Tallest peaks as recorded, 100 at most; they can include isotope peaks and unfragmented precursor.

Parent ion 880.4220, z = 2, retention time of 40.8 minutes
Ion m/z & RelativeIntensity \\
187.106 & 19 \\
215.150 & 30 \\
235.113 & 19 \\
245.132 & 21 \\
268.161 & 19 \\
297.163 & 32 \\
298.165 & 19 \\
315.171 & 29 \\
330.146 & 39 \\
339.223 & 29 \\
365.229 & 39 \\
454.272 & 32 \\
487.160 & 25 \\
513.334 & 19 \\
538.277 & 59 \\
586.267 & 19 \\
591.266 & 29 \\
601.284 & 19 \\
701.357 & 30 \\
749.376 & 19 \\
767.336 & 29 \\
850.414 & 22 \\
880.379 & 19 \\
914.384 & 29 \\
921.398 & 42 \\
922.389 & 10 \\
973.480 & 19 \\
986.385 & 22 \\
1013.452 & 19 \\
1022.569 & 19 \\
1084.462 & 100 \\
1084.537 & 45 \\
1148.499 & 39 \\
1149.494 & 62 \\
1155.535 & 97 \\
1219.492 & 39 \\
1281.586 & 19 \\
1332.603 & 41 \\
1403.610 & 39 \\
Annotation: y2-NH3 at 245.132; y4 at 538.277; y6 at 767.336; y7 at 914.384; y9 at 1148.499; y10 at 1219.492; y11 at 1332.603; y12 at 1403.610
Best match: AALTALAYAM(ox)NDEFSR (90%)
Modifications: oxidation on M10
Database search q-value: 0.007
Measured neutral mass: 1758.829 Da
Residues whose order the peaks leave open: A1-T4, Y8-A9, N11-D12, E13-R16

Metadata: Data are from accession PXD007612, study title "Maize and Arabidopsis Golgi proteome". Organisms in this study: Arabidopsis thaliana and Zea mays. For digestion, trypsin was used. Tandem mass spectra were obtained on TripleTOF 5600.